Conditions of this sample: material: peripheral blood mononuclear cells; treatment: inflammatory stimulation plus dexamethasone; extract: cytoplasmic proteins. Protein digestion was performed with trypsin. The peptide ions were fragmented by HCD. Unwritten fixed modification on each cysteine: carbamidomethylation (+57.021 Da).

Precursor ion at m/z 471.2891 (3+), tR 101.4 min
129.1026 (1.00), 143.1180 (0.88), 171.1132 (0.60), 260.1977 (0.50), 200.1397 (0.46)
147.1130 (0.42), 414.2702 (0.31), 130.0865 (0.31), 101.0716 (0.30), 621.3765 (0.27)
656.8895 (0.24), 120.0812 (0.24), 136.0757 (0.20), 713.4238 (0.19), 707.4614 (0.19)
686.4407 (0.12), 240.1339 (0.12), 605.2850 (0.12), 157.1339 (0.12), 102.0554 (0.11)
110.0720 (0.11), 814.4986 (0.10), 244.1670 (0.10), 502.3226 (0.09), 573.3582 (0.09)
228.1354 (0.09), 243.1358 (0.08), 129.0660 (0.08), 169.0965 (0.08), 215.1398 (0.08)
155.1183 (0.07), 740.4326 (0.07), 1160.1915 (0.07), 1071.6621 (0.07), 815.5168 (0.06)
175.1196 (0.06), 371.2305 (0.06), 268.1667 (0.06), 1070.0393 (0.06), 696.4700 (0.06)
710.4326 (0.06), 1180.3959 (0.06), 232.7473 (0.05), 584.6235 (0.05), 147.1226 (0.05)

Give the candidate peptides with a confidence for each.
VAGLEKQLAIELK - very strong, 99%

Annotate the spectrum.
ion	m/z
y1	147.1130
y2	260.1977
y4	502.3226
y5	573.3582
y6	686.4407
y7	814.4986
y9	1071.6621
y11^2	621.3765
y12^2	656.8895
b2	171.1132
b3	228.1354
y1-H2O	129.1026
y1-NH3	130.0865
y3-H2O	371.2305
a2	143.1180
a3	200.1397
int AG	129.0660
int LE-CO	215.1398
int LE	243.1358
imm Q	101.0716
imm E	102.0554

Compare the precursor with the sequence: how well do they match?
theoretical_mz=471.2888; error=+0.6 ppm.

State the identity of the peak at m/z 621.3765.
At m/z 621.3765: y11^2, corresponding to the last 11 residues (GLEKQLAIELK), charge 2+.

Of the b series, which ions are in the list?
b2 and b3.

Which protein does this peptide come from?
Serine/threonine-protein kinase N1 (PKN1, Q16512), residues 128 to 140.